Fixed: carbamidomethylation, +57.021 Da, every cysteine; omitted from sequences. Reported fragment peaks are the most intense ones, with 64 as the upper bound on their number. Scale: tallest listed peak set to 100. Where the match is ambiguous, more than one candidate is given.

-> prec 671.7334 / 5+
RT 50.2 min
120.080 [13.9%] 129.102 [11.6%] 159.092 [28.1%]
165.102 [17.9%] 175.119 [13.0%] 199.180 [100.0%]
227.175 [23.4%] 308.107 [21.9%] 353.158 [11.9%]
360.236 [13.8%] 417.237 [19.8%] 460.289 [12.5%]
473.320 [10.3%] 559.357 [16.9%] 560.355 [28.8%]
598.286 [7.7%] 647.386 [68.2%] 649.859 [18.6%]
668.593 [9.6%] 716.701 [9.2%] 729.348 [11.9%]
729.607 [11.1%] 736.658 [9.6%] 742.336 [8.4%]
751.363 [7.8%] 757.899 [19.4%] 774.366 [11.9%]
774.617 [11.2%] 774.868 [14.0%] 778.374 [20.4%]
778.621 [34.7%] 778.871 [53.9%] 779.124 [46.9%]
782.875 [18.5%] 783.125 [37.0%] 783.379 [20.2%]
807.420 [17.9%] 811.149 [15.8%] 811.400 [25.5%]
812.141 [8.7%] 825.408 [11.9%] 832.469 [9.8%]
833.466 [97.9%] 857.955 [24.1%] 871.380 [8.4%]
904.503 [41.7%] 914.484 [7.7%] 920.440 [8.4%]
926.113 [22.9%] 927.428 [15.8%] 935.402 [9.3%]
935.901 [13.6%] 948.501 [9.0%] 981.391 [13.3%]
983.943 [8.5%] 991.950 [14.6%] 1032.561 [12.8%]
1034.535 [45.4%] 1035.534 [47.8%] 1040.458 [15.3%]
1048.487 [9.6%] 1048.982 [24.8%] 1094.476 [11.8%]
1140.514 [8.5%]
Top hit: LIQSHPESAEDLQEKCTELNQAWSSLGKR, probability 99%
PTMs: only the fixed ones | Molecular formula: C142H228N42O50S | Calculated mass: 3353.6310 Da | Precursor error: -0.1 ppm | Source protein: Spectrin alpha chain, non-erythrocytic 1 (SPTAN1, Q13813) | Position in protein: 1299-1327 | Observed mass: 3353.631 Da | Stretches of unproven order: Q3-H5, P6-D11, L12-K15, C16-E18, L19-N20, G27-K28
Peak identities: 175.12 y(1); 360.24 y(3); 473.32 y(4); 560.36 y(5); 647.39 y(6); 833.47 y(7); 417.24 y(7)++; 904.50 y(8); 1032.56 y(9); 825.41 y(14)++; 716.70 y(18)+++; 926.11 y(24)+++; 227.18 b(2); 1048.49 b(18)++; 199.18 a(2); 353.16 internal QSH; 159.09 immonium W

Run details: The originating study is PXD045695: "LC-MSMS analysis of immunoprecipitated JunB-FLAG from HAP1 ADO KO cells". Sample origin: Homo sapiens. Conditions of this sample: strain: HAP1; material: cells; genotype: ADO knockout, transfected with JUNB-FLAG plasmid; health: chronic myelogenous leukemia derived cell line; treatment: non-targeting control siRNA; dose: 25 nM siRNA; medium: IMDM; extract: JUNB-FLAG immunoprecipitation (Flag-Trap), Arg-C digest. MS/MS on Orbitrap Eclipse, fragmentation by HCD.